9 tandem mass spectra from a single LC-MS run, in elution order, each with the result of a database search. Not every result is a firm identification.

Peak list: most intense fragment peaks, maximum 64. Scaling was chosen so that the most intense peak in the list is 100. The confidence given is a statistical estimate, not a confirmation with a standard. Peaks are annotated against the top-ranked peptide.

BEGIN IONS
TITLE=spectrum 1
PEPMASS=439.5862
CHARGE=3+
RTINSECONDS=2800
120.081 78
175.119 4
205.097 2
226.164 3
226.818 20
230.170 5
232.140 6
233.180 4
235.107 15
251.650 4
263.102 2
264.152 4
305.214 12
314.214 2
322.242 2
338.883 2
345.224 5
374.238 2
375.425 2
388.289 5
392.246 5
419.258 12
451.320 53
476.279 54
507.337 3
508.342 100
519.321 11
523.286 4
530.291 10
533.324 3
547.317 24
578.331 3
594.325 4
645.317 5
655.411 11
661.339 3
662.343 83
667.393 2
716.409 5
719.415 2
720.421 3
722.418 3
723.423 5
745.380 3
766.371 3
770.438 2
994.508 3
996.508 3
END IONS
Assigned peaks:
m/z 451.320: y1
m/z 226.164: y1^2
m/z 508.342: y2
m/z 655.411: y3
m/z 770.438: y4
m/z 419.258: b1
m/z 476.279: b2
m/z 547.317: b3
m/z 662.343: b4
m/z 530.291: b3-NH3
m/z 645.317: b4-NH3
m/z 519.321: a3
m/z 205.097: internal-FG
m/z 235.107: internal-DF-CO
m/z 263.102: internal-DF
m/z 120.081: Imm-F
m/z 305.214: cleaved tag
Best candidate: (tmtpro)-NGADFGK(tmtpro)
P(correct): 98%
Alternatives: -
Mass error: -1.0 ppm | Bonds covered: 6 of 6

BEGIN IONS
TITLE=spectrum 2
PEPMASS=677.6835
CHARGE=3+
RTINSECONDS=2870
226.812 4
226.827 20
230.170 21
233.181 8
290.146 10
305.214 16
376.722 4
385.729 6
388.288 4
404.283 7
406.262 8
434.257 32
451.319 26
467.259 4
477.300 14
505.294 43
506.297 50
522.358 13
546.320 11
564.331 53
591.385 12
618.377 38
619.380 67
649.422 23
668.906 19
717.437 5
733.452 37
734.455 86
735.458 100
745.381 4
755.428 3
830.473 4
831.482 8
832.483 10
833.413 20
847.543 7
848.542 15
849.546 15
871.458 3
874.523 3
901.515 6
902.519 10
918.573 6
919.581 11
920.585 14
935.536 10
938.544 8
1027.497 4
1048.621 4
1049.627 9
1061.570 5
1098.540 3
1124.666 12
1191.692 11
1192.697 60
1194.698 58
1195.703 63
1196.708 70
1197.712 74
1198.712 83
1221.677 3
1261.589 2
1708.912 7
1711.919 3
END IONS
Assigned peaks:
m/z 290.146: y2
m/z 833.413: y7
m/z 1027.497: y9
m/z 1098.540: y10
m/z 1261.589: y11
m/z 404.283: b1
m/z 385.729: b4^2
m/z 467.259: b5^2
m/z 1061.570: b7
m/z 871.458: b13^2
m/z 376.722: b4-H2O^2
m/z 305.214: cleaved tag
Best candidate: (tmtpro)-VHTQYAGHPIAFDDR
P(correct): 90%
Alternatives: -
Mass error: -0.4 ppm | Bonds covered: 7 of 14

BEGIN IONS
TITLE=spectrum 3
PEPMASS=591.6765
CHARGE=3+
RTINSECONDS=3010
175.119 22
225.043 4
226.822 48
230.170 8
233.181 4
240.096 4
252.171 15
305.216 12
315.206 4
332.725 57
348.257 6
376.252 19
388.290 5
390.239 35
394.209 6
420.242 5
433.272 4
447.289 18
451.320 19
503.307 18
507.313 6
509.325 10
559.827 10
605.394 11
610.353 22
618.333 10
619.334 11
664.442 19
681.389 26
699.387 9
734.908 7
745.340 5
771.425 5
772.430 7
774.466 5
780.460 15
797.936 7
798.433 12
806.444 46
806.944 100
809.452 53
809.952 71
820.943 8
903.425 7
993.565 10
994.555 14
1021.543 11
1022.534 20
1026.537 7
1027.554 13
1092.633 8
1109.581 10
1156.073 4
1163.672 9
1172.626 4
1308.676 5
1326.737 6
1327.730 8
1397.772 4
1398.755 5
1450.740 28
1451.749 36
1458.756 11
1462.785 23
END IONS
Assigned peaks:
m/z 175.119: y1
m/z 664.442: y3
m/z 332.725: y3^2
m/z 390.239: y4^2
m/z 993.565: y6
m/z 1092.633: y7
m/z 1163.672: y8
m/z 1326.737: y9
m/z 1397.772: y10
m/z 699.387: y10^2
m/z 376.252: b1
m/z 447.289: b2
m/z 610.353: b3
m/z 681.389: b4
m/z 780.460: b5
m/z 994.555: b7
m/z 1109.581: b8
m/z 348.257: a1
m/z 305.216: cleaved tag
m/z 1327.730: y9 M+1
Best candidate: (tmtpro)-AAYAVVDDGK(tmtpro)R
P(correct): 99%
Alternatives: -
Mass error: -0.1 ppm | Bonds covered: 8 of 10

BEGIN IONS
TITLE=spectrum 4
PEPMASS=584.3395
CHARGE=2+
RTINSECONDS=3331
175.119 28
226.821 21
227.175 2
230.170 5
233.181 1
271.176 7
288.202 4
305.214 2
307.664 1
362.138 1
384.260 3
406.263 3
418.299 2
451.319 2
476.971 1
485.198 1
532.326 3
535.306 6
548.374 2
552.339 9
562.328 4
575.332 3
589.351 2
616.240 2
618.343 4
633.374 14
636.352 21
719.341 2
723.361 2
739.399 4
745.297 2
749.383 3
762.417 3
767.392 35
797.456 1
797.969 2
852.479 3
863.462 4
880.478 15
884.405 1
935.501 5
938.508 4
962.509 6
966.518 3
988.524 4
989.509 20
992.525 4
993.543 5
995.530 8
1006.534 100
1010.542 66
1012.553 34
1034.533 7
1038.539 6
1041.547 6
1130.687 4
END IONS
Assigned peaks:
m/z 175.119: y1
m/z 288.202: y2
m/z 532.326: y4
m/z 633.374: y5
m/z 762.417: y6
m/z 406.263: b1
m/z 535.306: b2
m/z 636.352: b3
m/z 767.392: b4
m/z 880.478: b5
m/z 271.176: y2-NH3
m/z 384.260: y3-NH3
m/z 618.343: b3-H2O
m/z 749.383: b4-H2O
m/z 739.399: a4
m/z 852.479: a5
m/z 575.332: parent-H2O^2
m/z 362.138: internal-ETM
m/z 305.214: cleaved tag
Best candidate: (tmtpro)-TETMILR
P(correct): 99%
Alternatives: -
Mass error: -0.8 ppm | Bonds covered: 6 of 6

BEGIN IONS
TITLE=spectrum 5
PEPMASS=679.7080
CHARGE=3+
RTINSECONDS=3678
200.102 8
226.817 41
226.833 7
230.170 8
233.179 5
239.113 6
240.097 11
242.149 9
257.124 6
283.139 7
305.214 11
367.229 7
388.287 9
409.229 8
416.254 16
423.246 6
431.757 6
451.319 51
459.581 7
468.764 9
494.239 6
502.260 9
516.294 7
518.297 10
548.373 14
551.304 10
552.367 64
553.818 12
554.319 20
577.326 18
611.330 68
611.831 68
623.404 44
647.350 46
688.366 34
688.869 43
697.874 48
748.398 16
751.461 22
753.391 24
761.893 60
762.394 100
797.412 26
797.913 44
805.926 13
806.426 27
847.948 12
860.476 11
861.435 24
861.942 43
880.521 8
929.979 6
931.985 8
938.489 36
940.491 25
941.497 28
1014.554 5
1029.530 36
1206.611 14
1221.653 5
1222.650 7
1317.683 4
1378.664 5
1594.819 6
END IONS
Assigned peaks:
m/z 494.239: y4
m/z 1206.611: y11
m/z 1378.664: y13
m/z 416.254: b5^2
m/z 516.294: b7^2
m/z 1014.554: b7-NH3
m/z 305.214: cleaved tag
Best candidate: (tmtpro)-VVRGDAELAQSISMTR
P(correct): 90%
Alternatives: -
Mass error: +0.6 ppm | Bonds covered: 4 of 15

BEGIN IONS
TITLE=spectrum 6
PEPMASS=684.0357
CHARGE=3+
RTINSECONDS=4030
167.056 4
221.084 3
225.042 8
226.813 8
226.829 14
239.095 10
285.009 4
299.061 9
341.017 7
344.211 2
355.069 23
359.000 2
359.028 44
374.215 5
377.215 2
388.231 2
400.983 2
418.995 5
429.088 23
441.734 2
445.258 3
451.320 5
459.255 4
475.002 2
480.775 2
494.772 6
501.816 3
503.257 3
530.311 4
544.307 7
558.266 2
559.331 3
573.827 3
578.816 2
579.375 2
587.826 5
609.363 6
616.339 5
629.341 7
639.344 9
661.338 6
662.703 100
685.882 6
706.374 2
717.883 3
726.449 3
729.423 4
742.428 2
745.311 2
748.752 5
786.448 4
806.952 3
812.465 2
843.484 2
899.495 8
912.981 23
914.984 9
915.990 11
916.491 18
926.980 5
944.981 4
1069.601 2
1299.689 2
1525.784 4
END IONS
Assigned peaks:
m/z 374.215: y3
m/z 503.257: y4
m/z 616.339: y5
m/z 729.423: y6
m/z 344.211: b3^2
m/z 459.255: b5^2
m/z 494.772: b6^2
m/z 544.307: b7^2
m/z 587.826: b8^2
m/z 661.338: b9^2
m/z 717.883: b10^2
m/z 812.465: y7-CH4SO
m/z 1299.689: y12-CH4SO
m/z 1525.784: y14-CH4SO
m/z 899.495: b5-H2O
m/z 1069.601: b7-H2O
m/z 578.816: b8-H2O^2
m/z 662.703: parent-CH4SO^3
Best candidate: (tmtpro)-RPETEAVSM(ox)LLEQAR
P(correct): 90%
Alternatives: -
Mass error: +0.2 ppm | Bonds covered: 9 of 14

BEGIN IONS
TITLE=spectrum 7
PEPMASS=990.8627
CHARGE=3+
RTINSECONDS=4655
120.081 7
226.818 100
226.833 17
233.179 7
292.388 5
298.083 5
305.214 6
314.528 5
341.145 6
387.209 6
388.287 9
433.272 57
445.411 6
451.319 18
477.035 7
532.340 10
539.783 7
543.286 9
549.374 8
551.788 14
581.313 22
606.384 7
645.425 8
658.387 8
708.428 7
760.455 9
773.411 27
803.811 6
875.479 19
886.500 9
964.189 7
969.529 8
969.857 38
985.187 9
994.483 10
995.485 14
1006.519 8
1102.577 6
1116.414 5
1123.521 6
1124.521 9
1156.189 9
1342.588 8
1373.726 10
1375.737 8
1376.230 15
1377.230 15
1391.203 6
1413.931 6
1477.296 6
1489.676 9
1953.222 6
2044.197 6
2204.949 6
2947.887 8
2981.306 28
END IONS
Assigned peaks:
m/z 451.319: y1
m/z 606.384: y5^2
m/z 433.272: b1
m/z 532.340: b2
m/z 645.425: b3
m/z 760.455: b4
m/z 875.479: b5
m/z 1006.519: b6
m/z 969.529: parent-CH4SO^3
m/z 985.187: parent-NH3^3
m/z 120.081: Imm-F
m/z 305.214: cleaved tag
Best candidate: (tmtpro)-QVIDDMATDATM(ox)FDVNK(tmtpro)K(tmtpro)
P(correct): 85%
Alternatives: -
Mass error: +0.1 ppm | Bonds covered: 8 of 17
Likely co-fragmented peptide: (tmtpro)-QPQDIDTMFTFSMEGNNQPTAHR, 3+, precursor 990.46. Ions: y5 581.313, b3 658.387, b4 773.411, b5 886.500, y9 994.483, y10 1123.521

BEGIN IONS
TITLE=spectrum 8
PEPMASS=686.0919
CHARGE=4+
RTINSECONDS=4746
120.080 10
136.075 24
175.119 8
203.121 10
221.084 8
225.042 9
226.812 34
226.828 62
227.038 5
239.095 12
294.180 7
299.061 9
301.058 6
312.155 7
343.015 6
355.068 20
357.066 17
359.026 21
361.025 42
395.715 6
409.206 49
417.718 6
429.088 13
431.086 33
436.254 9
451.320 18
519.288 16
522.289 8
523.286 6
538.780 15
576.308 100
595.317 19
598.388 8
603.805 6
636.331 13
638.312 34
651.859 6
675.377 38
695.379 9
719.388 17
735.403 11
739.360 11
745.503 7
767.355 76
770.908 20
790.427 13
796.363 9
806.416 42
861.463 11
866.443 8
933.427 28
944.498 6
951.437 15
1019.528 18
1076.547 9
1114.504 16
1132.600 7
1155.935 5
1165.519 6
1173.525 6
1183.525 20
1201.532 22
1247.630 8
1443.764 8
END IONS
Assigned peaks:
m/z 175.119: y1
m/z 519.288: y5
m/z 576.308: y6
m/z 675.377: y7
m/z 806.416: y8
m/z 1019.528: y11
m/z 1247.630: y13
m/z 1443.764: y15
m/z 770.908: y16^2
m/z 436.254: b1
m/z 523.286: b2
m/z 638.312: b3
m/z 767.355: b4
m/z 951.437: b6
m/z 1114.504: b7
m/z 1201.532: b8
m/z 944.498: y10-H2O
m/z 933.427: b6-H2O
m/z 1183.525: b8-H2O
m/z 739.360: a4
m/z 294.180: internal-PPV
m/z 312.155: internal-PVD
m/z 409.206: internal-PPVD
m/z 522.289: internal-PPVDI
m/z 136.075: Imm-Y
Best candidate: (tmtpro)-MSDEPSYSPPVDIGGVMVGGTVSR
P(correct): 99%
Alternatives: -
Mass error: +0.5 ppm | Bonds covered: 15 of 23

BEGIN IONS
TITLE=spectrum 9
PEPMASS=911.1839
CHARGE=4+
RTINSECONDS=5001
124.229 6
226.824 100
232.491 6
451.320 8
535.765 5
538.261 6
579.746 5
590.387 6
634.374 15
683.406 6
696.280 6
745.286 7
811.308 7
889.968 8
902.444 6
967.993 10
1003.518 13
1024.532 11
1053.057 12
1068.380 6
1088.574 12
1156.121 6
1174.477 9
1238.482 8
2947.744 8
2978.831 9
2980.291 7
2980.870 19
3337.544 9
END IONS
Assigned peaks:
m/z 696.280: y5
m/z 811.308: y6
m/z 1238.482: y10
m/z 634.374: b3
m/z 1024.532: b6
m/z 967.993: b14^2
m/z 1003.518: b15^2
m/z 1053.057: b16^2
m/z 1088.574: b17^2
m/z 1174.477: y10-CH4SO
Best candidate: (tmtpro)-ITDFQDYQAIIGHQAVALDPNDTDQMDM(ox)R
P(correct): 55%
Alternatives: (tmtpro)-ITDFQDYQAIIGHQAVALDPNDTDQM(ox)DMR [35%]
The site of the modification is ambiguous.

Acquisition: Peptides were generated by digestion with trypsin. Which instrument? Orbitrap Fusion Lumos.